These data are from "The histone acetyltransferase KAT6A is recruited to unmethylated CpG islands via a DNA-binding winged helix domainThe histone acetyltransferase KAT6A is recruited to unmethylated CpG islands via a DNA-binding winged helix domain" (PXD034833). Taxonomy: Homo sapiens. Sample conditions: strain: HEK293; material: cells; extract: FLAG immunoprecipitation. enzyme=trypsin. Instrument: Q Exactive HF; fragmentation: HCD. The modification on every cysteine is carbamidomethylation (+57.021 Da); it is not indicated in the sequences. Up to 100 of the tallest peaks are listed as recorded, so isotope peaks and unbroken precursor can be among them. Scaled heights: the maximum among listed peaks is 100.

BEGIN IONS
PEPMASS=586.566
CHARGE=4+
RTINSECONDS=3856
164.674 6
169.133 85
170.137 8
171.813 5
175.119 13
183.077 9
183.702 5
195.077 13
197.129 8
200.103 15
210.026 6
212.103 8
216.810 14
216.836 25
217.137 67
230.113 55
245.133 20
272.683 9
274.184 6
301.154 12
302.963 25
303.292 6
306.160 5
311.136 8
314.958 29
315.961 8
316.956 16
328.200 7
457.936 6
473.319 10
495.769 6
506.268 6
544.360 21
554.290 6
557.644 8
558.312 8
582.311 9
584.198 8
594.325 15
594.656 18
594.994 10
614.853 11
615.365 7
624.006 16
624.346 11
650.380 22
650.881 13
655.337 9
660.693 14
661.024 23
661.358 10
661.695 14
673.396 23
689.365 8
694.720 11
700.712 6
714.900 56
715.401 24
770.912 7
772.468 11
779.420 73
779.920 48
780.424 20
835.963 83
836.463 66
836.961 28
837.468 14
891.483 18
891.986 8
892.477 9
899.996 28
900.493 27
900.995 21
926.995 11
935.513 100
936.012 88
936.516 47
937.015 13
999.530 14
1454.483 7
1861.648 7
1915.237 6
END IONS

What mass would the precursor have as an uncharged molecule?
Multiplying (m/z − 1.00728) by 4 gives a neutral mass of 2342.235 Da.

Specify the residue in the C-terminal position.
R, arginine.

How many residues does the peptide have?
21 residues.

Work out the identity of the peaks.
175.119	y1
200.103	int QA
212.103	int TQ-H2O
217.137	a2
230.113	int TQ
245.133	b2
272.683	y5^2
274.184	y2
328.200	y6-H2O^2
473.319	y4
544.360	y5
557.644	y15^3
582.311	precursor-NH3^4
614.853	y11^2
624.006	y17^3
624.346	y17^3 isotope
650.380	y12^2
650.881	y12^2 isotope
673.396	y6
714.900	y13^2
715.401	y13^2 isotope
770.912	y14-NH3^2
772.468	y7
779.420	y14^2
779.920	y14^2 isotope
780.424	y14^2 2nd isotope
835.963	y15^2
836.463	y15^2 isotope
836.961	y15^2 2nd isotope
837.468	y15^2 3rd isotope
891.483	y16-NH3^2
891.986	y16-NH3^2 isotope
899.996	y16^2
900.493	y16^2 isotope
900.995	y16^2 2nd isotope
926.995	y17-NH3^2
935.513	y17^2
936.012	y17^2 isotope
936.516	y17^2 2nd isotope
937.015	y17^2 3rd isotope
999.530	y18^2

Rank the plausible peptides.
{"LMTQAQLEEATRQAVEAAKVR": 0.99}

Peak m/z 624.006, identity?
m/z 624.006, ion y17^3, the last 17 residues (AQLEEATRQAVEAAKVR), charge 3+.

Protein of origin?
Small ribosomal subunit protein mS22 (MRPS22, P82650), residues 105 to 125.